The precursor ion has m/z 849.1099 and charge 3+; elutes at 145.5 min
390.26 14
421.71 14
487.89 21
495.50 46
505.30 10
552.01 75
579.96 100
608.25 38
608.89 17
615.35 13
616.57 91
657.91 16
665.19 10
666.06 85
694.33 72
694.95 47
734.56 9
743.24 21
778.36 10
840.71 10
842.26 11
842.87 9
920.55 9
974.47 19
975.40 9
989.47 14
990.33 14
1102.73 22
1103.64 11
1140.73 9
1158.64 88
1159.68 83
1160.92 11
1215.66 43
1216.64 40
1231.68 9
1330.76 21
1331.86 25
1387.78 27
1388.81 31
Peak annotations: 505.30 y5, 665.19 y6 +C(cam), 778.36 y7 +L, 974.47 y9 +PV, 487.89 y9(2+), 1158.64 y11 +PS, 579.96 y11(2+), 1215.66 y12 +G, 608.25 y12(2+), 657.91 y13(2+) +V, 615.35 b4, 989.47 b7 +QVF, 495.50 b7(2+), 1102.73 b8 +I, 552.01 b8(2+), 1231.68 b9 +E, 616.57 b9(2+), 1330.76 b10 +V, 666.06 b10(2+), 1387.78 b11 +G, 694.33 b11(2+), 743.24 b12(2+) or b5, 975.40 y9 isotope, 1103.64 b8 isotope, 1216.64 y12 isotope
Assignment: (tmt)-DNGVQVFIEVGPSPVLC(cam)GMAAR
Conf.: confident, 99%
Modified residues: a TMT 6/10/11-plex tag on the N-terminus and carbamidomethylation on C17 | Molecular formula: C108[13C]4H182N29[15N]O33S2 | Intensity explained: 74% | Organism: Paratrimastix pyriformis | Observed mass: 2544.308 Da | Order not shown by the fragments: D1-V4, Q5-F7, P12-S13, P14-V15, G18-R22

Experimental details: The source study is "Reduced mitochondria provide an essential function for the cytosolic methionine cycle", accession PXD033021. The sample is from Paratrimastix pyriformis. Experimental condition: material: cells; tmt channels: differential centrifugation subcellular fractions (LOPIT). Enzyme used for proteolysis: trypsin. Instrument: Orbitrap Fusion (fragmentation by CID). Expect fragment mass errors of up to 0.5 m/z.